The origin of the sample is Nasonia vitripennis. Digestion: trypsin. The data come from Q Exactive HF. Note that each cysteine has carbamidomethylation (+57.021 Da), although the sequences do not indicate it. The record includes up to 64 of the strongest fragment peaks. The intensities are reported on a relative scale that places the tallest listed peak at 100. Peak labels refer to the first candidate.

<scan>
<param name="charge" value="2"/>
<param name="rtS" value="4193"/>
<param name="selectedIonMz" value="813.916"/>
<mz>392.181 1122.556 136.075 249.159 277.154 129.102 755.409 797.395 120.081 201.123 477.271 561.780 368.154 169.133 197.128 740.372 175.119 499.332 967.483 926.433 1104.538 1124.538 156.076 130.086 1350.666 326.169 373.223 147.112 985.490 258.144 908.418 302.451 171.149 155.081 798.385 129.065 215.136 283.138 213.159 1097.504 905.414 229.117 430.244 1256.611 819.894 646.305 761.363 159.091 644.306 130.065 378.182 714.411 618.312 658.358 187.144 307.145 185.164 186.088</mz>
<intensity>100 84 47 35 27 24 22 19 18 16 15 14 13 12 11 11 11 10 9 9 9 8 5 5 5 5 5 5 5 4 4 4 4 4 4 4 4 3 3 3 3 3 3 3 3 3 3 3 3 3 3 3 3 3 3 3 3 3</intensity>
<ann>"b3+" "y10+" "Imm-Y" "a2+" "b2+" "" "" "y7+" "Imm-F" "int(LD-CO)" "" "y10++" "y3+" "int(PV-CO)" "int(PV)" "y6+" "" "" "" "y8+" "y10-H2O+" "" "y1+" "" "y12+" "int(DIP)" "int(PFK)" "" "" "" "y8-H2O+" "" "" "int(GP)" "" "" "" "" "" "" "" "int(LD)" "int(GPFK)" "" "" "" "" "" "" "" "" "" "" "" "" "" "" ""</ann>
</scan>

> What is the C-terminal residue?
That is histidine (H).

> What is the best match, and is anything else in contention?
YLDIPVEGPFKPDH (firm, 99%)

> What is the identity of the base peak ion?
The peak at m/z 392.181 is the ion b3+, which here means the first 3 residues (YLD), charge 1+.

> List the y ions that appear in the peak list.
y1, y3, y6, y7, y8, y10 and y12.

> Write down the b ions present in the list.
b2 and b3.